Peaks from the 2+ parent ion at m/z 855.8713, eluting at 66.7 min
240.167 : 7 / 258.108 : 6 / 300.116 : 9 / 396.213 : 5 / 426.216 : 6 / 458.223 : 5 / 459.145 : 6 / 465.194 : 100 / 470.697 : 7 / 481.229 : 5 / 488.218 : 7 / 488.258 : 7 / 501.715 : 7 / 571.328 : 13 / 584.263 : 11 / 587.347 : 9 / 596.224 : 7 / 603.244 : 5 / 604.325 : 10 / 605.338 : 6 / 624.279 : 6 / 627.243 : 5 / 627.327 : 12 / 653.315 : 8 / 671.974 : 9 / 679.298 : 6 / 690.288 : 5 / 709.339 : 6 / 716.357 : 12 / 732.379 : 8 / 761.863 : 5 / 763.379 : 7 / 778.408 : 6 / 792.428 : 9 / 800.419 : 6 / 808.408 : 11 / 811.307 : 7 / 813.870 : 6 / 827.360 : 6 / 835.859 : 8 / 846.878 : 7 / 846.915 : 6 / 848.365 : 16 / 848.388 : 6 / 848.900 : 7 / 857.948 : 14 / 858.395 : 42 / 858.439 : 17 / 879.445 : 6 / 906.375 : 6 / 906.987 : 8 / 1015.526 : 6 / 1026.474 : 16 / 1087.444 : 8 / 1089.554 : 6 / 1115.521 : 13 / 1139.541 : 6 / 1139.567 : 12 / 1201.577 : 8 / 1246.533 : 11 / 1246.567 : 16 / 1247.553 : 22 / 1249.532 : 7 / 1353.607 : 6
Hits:
1. PSHFYTDGPLMPSDF (70%)
2. other (30%)
Measured neutral mass: 1709.728 Da
Labelled peaks: y4 465.194, b9^2 501.715, y6 709.339, p-H2O^2 846.878, b7 848.365, b10 1115.521, b11 1246.567

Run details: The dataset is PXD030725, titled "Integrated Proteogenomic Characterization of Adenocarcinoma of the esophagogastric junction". The biological source of the sample is Homo sapiens. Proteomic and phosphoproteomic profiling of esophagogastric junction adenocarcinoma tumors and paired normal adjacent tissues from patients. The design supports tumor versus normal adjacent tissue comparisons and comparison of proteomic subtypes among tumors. Tissue ground under liquid nitrogen, lysed, TCA precipitated, trypsin digested; phosphopeptides enriched by IMAC; nanoElute reversed-phase gradient, timsTOF Pro in PASEF mode. Experimental condition: material: esophagogastric junction tissue. Digestion: trypsin.